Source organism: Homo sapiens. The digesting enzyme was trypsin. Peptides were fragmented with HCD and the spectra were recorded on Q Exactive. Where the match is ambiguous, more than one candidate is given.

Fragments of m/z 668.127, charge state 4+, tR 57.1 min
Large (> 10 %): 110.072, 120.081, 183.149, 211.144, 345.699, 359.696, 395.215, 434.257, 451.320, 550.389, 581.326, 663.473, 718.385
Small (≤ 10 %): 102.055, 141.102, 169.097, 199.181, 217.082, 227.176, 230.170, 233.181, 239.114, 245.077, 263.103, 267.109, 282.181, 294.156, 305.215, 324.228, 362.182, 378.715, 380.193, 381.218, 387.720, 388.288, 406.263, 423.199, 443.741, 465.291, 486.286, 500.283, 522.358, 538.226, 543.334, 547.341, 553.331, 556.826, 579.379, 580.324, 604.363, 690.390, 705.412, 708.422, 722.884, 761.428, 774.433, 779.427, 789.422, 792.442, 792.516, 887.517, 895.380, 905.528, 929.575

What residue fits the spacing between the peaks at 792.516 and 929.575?
It works out to 137.059, which fits histidine (H) (residue mass 137.059).

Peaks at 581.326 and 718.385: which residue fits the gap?
That is a gap of 137.059, so it matches histidine (H) (residue mass 137.059).

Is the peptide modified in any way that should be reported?
The answer is yes: a TMTpro tag on the N-terminus, deamidation on N11 and a TMTpro tag on K18.

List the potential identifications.
[TMTpro]-EFHAPLIIDEN[Deamidated]GVHELVK[TMTpro] - 95%

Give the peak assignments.
imm(H) at 110.072 | b2 at 581.326 | y1 at 451.320 | b1 at 434.257 | b3 2+ at 359.696 | internal-PL at 211.144 | internal-PL-CO at 183.149 | b3 at 718.385 | b4 2+ at 395.215 | y2 at 550.389 | imm(F) at 120.081 | y3 at 663.473 | b4 at 789.422 | a2 at 553.331 | internal-PLI at 324.228 | b6 2+ at 500.283 | y4 at 792.516 | a3 at 690.390 | y5 2+ at 465.291 | internal-HE at 267.109 | b5 2+ at 443.741 | whole tag at 305.215 | internal-DE at 245.077 | internal-LI-CO at 199.181 | y5 at 929.575 | a1 at 406.263 | internal-AP at 169.097 | a4 at 761.428 | b8-H2O 2+ at 604.363 | internal-APL at 282.181 | internal-HEL-H2O at 362.182 | y7 2+ at 543.334 | y11 2+ at 779.427 | y10 2+ at 722.884 | internal-LI at 227.176 | internal-GVHE at 423.199 | internal-HE-CO at 239.114 | imm(E) at 102.055 | internal-HEL at 380.193 | b7 2+ at 556.826 | internal-AP-CO at 141.102 | internal-DE-CO at 217.082 | internal-GVH at 294.156

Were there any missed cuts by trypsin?
No site was missed.

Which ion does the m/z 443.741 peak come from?
The peak at m/z 443.741 comes from b5 2+, that is, the first 5 residues (EFHAP), charge 2+.

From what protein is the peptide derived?
UDP-N-acetylhexosamine pyrophosphorylase (UAP1, Q16222), residues 502 to 519.

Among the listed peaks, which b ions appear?
b1, b2, b3, b4, b5, b6 and b7.